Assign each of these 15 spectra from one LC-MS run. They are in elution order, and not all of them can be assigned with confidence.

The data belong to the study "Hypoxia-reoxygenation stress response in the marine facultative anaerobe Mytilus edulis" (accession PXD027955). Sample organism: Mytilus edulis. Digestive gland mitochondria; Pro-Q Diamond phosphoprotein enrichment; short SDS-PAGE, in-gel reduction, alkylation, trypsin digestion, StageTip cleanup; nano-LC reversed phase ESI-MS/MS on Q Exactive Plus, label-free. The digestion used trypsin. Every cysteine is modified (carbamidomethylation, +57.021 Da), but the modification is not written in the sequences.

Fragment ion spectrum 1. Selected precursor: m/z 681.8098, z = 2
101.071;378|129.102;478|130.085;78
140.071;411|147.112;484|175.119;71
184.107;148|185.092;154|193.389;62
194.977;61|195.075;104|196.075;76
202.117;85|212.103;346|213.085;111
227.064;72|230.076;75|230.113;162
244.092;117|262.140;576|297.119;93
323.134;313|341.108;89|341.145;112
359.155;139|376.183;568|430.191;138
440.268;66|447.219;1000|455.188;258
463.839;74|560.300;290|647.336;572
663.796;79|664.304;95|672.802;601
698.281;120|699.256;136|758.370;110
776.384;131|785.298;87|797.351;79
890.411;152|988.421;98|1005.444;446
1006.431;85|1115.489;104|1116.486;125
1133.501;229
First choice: no peptide assigned
Precursor neutral mass: 1361.605 Da

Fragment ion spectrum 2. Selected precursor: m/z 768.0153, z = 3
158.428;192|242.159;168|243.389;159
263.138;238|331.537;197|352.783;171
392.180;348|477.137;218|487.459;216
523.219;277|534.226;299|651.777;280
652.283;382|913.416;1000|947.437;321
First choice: FRDDELHHHDTGLEHDAEK via the M+1 peak
Conf.: low, 60%
Precursor neutral mass: 2301.024 Da (M+1 peak)
Peak labels: 913.416: b7, 652.283: b10++ iso1, 534.226: b4, 651.777: b10++

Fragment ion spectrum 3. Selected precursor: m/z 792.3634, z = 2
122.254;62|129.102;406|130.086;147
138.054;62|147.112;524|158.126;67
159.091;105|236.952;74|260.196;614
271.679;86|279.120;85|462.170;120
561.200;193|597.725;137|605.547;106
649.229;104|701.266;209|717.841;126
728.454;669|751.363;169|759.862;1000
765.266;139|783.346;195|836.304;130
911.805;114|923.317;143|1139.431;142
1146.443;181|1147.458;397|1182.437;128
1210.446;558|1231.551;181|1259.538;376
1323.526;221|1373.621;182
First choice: RECM(+15.99)GDASESALLK via the M+1 peak
Conf.: high, 99%
Modifications: oxidation on M4
Molecular formula: C62H107N19O25S2
Calculated mass: 1581.7127 Da
Matched intensity: 61%
Precursor neutral mass: 1582.712 Da (M+1 peak)
Peak labels: 759.862: precursor-CH4SO++, 260.196: y2, 1210.446: b11, 147.112: y1, 129.102: y1-H2O, 1259.538: b12-CH4SO, 1323.526: b12, 701.266: b6-CH4SO, 783.346: precursor-NH3++, 561.200: b10-H2O++, 1146.443: b11-CH4SO, 130.086: y1-NH3, 765.266: b6, 836.304: b7, 462.170: b8++

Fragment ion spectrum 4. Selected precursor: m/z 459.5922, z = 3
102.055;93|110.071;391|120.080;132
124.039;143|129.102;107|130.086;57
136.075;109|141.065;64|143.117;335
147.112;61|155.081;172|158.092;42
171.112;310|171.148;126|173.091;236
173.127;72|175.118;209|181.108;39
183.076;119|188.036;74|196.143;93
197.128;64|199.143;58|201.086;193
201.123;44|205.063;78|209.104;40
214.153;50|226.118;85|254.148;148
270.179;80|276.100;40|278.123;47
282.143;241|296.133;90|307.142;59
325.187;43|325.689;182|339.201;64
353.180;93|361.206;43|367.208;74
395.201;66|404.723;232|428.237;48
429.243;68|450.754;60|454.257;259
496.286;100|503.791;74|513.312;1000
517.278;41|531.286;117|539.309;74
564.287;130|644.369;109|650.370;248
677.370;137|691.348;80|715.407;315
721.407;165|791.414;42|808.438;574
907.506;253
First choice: no peptide assigned
Precursor neutral mass: 1375.755 Da

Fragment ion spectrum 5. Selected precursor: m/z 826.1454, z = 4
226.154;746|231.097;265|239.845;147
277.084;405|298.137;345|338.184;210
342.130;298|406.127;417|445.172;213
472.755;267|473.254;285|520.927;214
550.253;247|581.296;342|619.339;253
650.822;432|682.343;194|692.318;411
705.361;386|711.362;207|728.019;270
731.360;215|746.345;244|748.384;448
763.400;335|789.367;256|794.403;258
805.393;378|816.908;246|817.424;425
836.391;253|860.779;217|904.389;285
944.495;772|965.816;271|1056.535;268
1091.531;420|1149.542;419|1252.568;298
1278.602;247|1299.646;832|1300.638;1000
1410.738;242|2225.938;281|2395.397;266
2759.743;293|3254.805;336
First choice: M(+15.99)EEINLKDEPAEEETPKPEEPVEETNKK via the M+3 peak
Conf.: fairly high, 90%
Modifications: oxidation on M1
Molecular formula: C139H224N34O56S
Calculated mass: 3297.5446 Da
Matched intensity: 43%
Precursor neutral mass: 3300.552 Da (M+3 peak)
Peak labels: 1300.638: y11 iso1, 1299.646: y11, 944.495: y8, 748.384: y6, 406.127: b3, 277.084: b2, 705.361: y12-H2O++, 298.137: int EPA, 581.296: int PKPEE, 342.130: b3-CH4SO, 473.254: y8++ iso1, 1056.535: y9-NH3, 472.755: y8++, 619.339: y5, 746.345: b6, 731.360: y6-NH3, 682.343: b6-CH4SO

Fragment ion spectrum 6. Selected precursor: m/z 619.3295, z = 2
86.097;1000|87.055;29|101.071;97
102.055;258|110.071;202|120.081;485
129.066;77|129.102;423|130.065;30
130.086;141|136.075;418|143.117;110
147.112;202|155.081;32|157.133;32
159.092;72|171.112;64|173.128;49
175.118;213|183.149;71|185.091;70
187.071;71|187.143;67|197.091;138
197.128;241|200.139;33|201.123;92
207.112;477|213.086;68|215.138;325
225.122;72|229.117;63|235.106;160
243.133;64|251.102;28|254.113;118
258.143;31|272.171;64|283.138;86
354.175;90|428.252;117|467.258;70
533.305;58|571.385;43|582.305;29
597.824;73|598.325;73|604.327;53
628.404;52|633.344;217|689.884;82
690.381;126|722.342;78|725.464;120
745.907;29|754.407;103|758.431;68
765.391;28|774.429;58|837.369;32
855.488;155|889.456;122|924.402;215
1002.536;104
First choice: SFLDAVEEAKK via the M+1 peak
Conf.: medium, 75%
Precursor neutral mass: 1236.644 Da (M+1 peak)
Peak labels: 86.097: immonium L/I, 120.081: immonium F, 207.112: a2, 129.102: y1-H2O, 102.055: immonium E, 147.112: y1, 235.106: b2, 130.086: y1-NH3, 889.456: y8, 1002.536: y9, 774.429: y7, 604.327: y5

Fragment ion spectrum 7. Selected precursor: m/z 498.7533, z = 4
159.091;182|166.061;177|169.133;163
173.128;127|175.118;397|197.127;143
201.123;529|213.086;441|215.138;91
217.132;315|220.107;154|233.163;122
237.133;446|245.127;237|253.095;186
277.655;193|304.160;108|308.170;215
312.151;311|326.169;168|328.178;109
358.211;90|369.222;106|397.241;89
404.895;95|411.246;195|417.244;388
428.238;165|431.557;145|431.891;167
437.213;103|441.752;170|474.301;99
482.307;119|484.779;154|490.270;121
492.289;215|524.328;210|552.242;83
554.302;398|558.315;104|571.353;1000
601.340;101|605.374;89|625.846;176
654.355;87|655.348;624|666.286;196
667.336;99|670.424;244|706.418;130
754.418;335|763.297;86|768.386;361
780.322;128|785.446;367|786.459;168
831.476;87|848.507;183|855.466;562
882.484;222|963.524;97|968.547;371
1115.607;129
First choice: VHAEN(+0.98)NNPFLTVTHLER
Conf.: fairly high, 85%
Not ruled out: VHAENN(+0.98)NPFLTVTHLER (very low, 10%)
Modifications: deamidation on N5
Molecular formula: C87H134N26O28
Calculated mass: 1990.9861 Da
Precursor mass error: -1.0 ppm
Matched intensity: 39%
Precursor neutral mass: 1990.984 Da
Peak labels, taking the likeliest candidate: 655.348: y5, 855.466: y7, 237.133: b2, 554.302: y4, 175.118: y1, 417.244: y3, 968.547: y8, 754.418: y6, 308.170: b3, 666.286: b6, 277.655: y4++, 428.238: y7++, 484.779: y8++, 1115.607: y9, 780.322: b7, 328.178: y5++, 304.160: y2, 558.315: y9++, 437.213: b4, 404.895: y10+++, 358.211: int PFL, 763.297: b7-NH3, 552.242: b5

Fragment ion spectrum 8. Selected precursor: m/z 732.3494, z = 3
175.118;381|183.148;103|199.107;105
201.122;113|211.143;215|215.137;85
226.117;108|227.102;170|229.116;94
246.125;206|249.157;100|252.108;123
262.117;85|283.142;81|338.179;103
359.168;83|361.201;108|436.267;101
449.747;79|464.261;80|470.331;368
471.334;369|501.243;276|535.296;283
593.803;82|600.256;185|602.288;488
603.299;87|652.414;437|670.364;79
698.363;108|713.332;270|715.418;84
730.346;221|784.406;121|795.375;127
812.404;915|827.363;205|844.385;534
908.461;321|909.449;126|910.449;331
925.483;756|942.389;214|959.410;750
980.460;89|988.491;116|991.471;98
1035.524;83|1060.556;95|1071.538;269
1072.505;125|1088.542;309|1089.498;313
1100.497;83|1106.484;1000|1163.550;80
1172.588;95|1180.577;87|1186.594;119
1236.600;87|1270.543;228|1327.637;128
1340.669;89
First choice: LVNHAYNLYFDNQTYYR via the M+1 peak
Conf.: high, 99%
Modifications: none
Molecular formula: C102H140N26O29
Calculated mass: 2193.0280 Da
Matched intensity: 59%
Precursor neutral mass: 2194.026 Da (M+1 peak)
Peak labels: 1106.484: y8, 812.404: b7, 925.483: b8, 959.410: y7, 844.385: y6, 602.288: y4, 175.118: y1, 908.461: b8-NH3, 1088.542: b9, 535.296: b5, 501.243: y3, 713.332: y5-NH3, 1071.538: b9-NH3, 730.346: y5, 942.389: y7-NH3, 827.363: y6-NH3, 795.375: b7-NH3, 252.108: int NH, 784.406: a7, 698.363: b6, 338.179: y2, 436.267: a4, 1060.556: a9, 464.261: b4, 670.364: a6

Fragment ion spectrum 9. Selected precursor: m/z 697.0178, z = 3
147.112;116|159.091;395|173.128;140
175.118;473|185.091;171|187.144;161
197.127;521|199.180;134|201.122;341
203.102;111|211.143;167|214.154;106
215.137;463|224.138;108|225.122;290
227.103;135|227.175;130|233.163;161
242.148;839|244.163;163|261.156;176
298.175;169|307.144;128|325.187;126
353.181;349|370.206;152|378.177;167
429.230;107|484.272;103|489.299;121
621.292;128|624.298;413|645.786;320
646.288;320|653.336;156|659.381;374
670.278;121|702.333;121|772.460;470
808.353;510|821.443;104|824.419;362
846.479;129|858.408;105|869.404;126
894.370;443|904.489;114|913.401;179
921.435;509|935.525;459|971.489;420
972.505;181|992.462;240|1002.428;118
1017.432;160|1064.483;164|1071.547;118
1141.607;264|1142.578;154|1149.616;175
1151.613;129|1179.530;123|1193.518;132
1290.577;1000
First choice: TTIQLQLPEGISHYEACK via the M+1 peak
Conf.: fairly high, 90%
Modifications: only the fixed ones
Molecular formula: C91H146N24O30S
Calculated mass: 2087.0357 Da
Matched intensity: 27%
Precursor neutral mass: 2088.032 Da (M+1 peak)
Peak labels: 1290.577: y11, 894.370: y7, 971.489: b17++, 645.786: y11++, 646.288: y11++ iso1, 185.091: b2-H2O, 298.175: b3-H2O, 378.177: y3, 1064.483: y9, 370.206: int QLQ, 1193.518: y10, 307.144: y2, 621.292: int PEGISH, 702.333: y12++, 670.278: y5, 147.112: y1, 203.102: b2

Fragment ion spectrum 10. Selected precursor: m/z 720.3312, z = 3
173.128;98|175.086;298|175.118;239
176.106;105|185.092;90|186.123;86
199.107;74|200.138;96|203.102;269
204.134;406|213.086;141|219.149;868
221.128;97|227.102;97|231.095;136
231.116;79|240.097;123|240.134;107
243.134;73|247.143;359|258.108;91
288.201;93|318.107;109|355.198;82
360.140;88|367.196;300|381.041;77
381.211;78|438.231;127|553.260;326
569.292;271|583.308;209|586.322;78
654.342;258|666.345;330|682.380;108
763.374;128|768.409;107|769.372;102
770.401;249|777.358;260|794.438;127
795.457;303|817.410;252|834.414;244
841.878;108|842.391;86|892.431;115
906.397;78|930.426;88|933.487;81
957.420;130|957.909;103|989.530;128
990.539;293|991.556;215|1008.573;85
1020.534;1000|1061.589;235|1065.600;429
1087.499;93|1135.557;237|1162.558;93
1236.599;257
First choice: VFTEEDW(+15.99)TDPEKLDAYGK
Conf.: medium, 70%
Precursor neutral mass: 2157.972 Da
Peak labels: 1020.534: y9, 219.149: a2, 204.134: y2, 247.143: b2, 666.345: y6, 553.260: y5, 367.196: y3, 777.358: y13++, 654.342: int PEKLDA, 1236.599: y11, 1135.557: y10, 583.308: int PEKLD, 438.231: y4, 794.438: y7, 841.878: y14++, 360.140: int TEE, 186.123: y2-H2O, 355.198: int PEK, 906.397: y15++

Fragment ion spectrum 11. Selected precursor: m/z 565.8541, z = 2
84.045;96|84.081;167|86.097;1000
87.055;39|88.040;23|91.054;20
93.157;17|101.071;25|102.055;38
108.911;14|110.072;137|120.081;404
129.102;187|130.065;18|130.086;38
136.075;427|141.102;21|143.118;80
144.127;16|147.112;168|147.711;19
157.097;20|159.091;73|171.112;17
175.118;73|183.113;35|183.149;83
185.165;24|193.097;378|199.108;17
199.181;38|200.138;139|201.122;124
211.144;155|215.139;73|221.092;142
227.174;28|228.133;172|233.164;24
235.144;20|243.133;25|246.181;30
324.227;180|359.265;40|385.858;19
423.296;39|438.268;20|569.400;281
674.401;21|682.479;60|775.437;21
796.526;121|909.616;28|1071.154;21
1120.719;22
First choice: GYINIPLIVK via the M+1 peak
Conf.: high, 99%
Modifications: none
Molecular formula: C55H92N12O13
Calculated mass: 1128.6907 Da
Matched intensity: 72%
Precursor neutral mass: 1129.694 Da (M+1 peak)
Peak labels: 86.097: immonium L/I, 136.075: immonium Y, 193.097: a2, 569.400: y5, 129.102: y1-H2O, 324.227: int IPL, 228.133: int IN, 147.112: y1, 84.081: immonium K-NH3, 211.144: int IP, 221.092: b2, 200.138: int IN-CO, 796.526: y7, 183.149: int IP-CO, 682.479: y6, 359.265: y3, 87.055: immonium N, 423.296: int PLIV, 130.086: y1-NH3, 199.181: int LI-CO, 246.181: y2, 909.616: y8, 227.174: int LI, 438.268: int INIP

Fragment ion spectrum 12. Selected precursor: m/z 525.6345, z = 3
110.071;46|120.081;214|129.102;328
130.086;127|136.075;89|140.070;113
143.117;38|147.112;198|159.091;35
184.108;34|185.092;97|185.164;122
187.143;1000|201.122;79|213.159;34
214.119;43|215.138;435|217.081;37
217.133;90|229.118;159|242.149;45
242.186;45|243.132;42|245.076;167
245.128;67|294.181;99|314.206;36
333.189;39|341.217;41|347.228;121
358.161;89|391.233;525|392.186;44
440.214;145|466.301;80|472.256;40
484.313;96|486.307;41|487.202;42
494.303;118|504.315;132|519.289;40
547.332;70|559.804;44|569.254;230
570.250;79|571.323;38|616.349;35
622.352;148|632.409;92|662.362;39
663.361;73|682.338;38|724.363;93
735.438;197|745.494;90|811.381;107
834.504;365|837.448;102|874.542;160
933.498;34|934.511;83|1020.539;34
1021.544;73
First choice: QTLDEIEIKIPFK via the M+1 peak
Conf.: high, 98%
Modifications: none
Molecular formula: C73H120N16O22
Calculated mass: 1572.8763 Da
Matched intensity: 37%
Precursor neutral mass: 1573.882 Da (M+1 peak)
Peak labels: 391.233: y3, 129.102: y1-H2O, 569.254: b5-H2O, 120.081: immonium F, 147.112: y1, 874.542: y7, 440.214: b4-H2O, 504.315: y4, 130.086: y1-NH3, 811.381: b7-H2O, 294.181: y2, 484.313: int IEIK, 632.409: y5, 745.494: y6, 358.161: int LDE, 487.202: int DEIE, 486.307: y4-H2O, 519.289: precursor-H2O+++, 682.338: b6-H2O, 616.349: y10++

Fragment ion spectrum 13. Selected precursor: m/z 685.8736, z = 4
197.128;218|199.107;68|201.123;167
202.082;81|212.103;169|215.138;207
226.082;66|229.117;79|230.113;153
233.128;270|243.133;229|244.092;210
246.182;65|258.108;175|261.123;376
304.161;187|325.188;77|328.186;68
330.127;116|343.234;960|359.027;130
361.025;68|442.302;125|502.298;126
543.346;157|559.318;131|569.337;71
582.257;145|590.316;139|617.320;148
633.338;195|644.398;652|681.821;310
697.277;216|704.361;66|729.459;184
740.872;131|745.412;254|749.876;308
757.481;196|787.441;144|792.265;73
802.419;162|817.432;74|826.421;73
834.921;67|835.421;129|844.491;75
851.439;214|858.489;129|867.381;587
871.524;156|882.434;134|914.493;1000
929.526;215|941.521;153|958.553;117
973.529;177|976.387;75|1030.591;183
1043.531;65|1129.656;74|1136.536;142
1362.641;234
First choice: ENLKDKLEGNELDLGLSNLTTVPVK via the M+1 peak
Conf.: fairly high, 85%
Modifications: none
Molecular formula: C119H203N31O42
Calculated mass: 2738.4702 Da
Matched intensity: 29%
Precursor neutral mass: 2739.465 Da (M+1 peak)
Peak labels: 343.234: y3, 644.398: y6, 749.876: b13++, 244.092: b2, 757.481: y7, 543.346: y5, 871.524: y8, 941.521: y9-NH3, 740.872: b13-H2O++, 835.421: b15++ iso1, 442.302: y4, 958.553: y9, 826.421: b15-NH3++, 834.921: b15++, 226.082: b2-H2O, 246.182: y2

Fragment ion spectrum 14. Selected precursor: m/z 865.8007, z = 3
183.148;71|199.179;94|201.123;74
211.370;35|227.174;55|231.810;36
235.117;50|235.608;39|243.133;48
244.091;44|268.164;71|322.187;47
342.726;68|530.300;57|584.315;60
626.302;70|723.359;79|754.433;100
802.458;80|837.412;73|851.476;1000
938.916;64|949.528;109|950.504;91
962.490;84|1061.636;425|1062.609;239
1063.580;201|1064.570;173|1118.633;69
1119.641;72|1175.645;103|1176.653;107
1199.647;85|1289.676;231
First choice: LLNPHQVFNLENGGPLPGLYVFR via the M+1 peak
Conf.: fairly high, 85%
Not ruled out: LLNPHQVFNLEN(+0.98)GGPLPGLYVFR (very low, 15%)
Modifications: none
Molecular formula: C122H184N32O31
Calculated mass: 2593.3805 Da
Matched intensity: 62%
Precursor neutral mass: 2594.380 Da (M+1 peak)
Peak labels, taking the likeliest candidate: 851.476: y7, 1289.676: y12, 1063.580: b9, 949.528: b8, 1176.653: b10, 1175.645: y11, 754.433: y6, 199.179: a2, 802.458: b7, 723.359: int PHQVFN, 1119.641: y10 iso1, 268.164: int GPL, 1118.633: y10, 584.315: y4, 530.300: int PGLYV, 227.174: b2, 235.117: int PH, 243.133: int LE, 322.187: y2, 244.091: int EN

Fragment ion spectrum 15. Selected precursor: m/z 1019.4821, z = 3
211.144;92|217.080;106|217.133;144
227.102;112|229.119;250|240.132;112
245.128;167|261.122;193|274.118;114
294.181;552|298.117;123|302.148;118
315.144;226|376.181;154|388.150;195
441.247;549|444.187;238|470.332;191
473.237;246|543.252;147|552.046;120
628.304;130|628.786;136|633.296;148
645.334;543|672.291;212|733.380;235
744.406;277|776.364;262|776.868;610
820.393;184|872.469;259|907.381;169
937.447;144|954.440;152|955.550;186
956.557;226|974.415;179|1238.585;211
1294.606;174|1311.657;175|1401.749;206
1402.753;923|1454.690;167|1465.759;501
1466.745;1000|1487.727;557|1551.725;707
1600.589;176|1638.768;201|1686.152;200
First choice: WQEVEPVSWYLSPGSYQM(+15.99)GAVGFFFK via the M+1 peak
Conf.: fairly high, 85%
Modifications: oxidation on M18
Molecular formula: C147H199N31O39S
Calculated mass: 3054.4262 Da
Matched intensity: 44%
Precursor neutral mass: 3055.424 Da (M+1 peak)
Peak labels: 1551.725: y14, 776.868: y14++ iso1, 1487.727: y14-CH4SO, 294.181: y2, 441.247: y3, 645.334: y5, 744.406: y6, 776.364: y14++, 872.469: y8, 444.187: b3, 315.144: b2, 672.291: b5, 1638.768: y15, 1454.690: y13, 543.252: b4, 937.447: b8-H2O, 628.304: y5-NH3, 298.117: b2-NH3